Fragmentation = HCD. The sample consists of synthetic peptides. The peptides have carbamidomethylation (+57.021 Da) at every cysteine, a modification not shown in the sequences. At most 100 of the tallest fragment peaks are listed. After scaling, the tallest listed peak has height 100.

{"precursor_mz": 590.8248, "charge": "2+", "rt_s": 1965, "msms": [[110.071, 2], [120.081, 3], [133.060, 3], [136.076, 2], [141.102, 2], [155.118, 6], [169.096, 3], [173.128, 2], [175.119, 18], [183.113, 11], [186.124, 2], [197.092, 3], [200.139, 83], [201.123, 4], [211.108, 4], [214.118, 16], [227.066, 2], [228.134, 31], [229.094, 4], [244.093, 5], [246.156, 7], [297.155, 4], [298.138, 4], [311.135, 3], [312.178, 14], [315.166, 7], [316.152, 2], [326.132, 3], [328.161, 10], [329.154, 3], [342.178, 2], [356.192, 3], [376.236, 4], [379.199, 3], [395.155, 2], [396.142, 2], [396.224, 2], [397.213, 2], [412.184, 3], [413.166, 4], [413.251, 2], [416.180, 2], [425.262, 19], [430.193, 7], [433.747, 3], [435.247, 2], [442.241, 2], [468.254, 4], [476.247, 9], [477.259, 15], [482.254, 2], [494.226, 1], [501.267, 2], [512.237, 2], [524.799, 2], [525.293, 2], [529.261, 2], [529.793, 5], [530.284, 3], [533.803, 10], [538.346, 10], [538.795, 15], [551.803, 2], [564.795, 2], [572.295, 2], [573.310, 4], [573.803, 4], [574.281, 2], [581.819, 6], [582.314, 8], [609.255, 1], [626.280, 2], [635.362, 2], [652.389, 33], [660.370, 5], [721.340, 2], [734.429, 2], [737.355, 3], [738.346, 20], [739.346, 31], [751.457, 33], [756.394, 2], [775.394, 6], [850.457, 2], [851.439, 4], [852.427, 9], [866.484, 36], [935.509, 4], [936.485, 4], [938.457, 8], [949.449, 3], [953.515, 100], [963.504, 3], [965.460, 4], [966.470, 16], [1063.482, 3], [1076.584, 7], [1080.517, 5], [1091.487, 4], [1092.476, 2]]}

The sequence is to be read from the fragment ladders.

The neutral mass calculated from the precursor m/z 590.8248 and charge 2+ is 1179.635 Da.

y ions: C-terminus first, starting mass water plus a proton (19.018):
y1 175.119: +156.101 = R
y2 312.178: +137.059 = H
y3 425.262: +113.084 = L/I
y4 538.346: +113.084 = L/I
y5 652.389: +114.043 = N
y6 751.457: +99.068 = V
y7 866.484: +115.027 = D
y8 953.515: +87.031 = S
How far from the last y ion to MH+? 227.13 = a gap (could be A + R, or L/I + N, or Q + V, in either order)

Series: b; read from: N-terminus; start: a proton (1.007):
b2 228.134: +227.127 = a gap (could be A + R, or L/I + N, or Q + V, in either order)
b3 315.166: +87.032 = S
b4 430.193: +115.027 = D
b5 529.261: +99.068 = V
b7 756.394: +227.133 = a gap (could be A + R, or L/I + N, or Q + V, in either order)
Gap from the last b ion to MH+ - H2O: 406.24 = unidentified residues

Combined: [227.127 Da]SDVNLLHR. These steps give only the mass of each gap. I and L are not distinguished.

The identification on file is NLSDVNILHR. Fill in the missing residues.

The gap of 227.127 is NL, calculated 227.127.
The peptide's calculated mass is 1179.636 Da.

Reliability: almost certain, 99%
Labelled peaks: 175.119 y1; 312.178 y2; 425.262 y3; 538.346 y4; 652.389 y5; 751.457 y6; 376.236 y6++; 866.484 y7; 433.747 y7++; 953.515 y8; 477.259 y8++; 533.803 y9++; 228.134 b2; 315.166 b3; 430.193 b4; 529.261 b5; 756.394 b7; 635.362 y5-NH3; 734.429 y6-NH3; 935.509 y8-H2O; 936.485 y8-NH3; 468.254 y8-H2O++; 524.799 y9-H2O++; 525.293 y9-NH3++; 211.108 b2-NH3; 297.155 b3-H2O; 298.138 b3-NH3; 412.184 b4-H2O; 413.166 b4-NH3; 512.237 b5-NH3; 626.280 b6-NH3; 200.139 a2; 501.267 a5; 581.819 prec-H2O++; 582.314 prec-NH3++; 173.128 int. LS-CO; 183.113 int. LS-H2O; 186.124 int. VN-CO; 201.123 int. LS; 214.118 int. VN; 316.152 int. LSD; 416.180 int. SDVN; 110.071 immonium H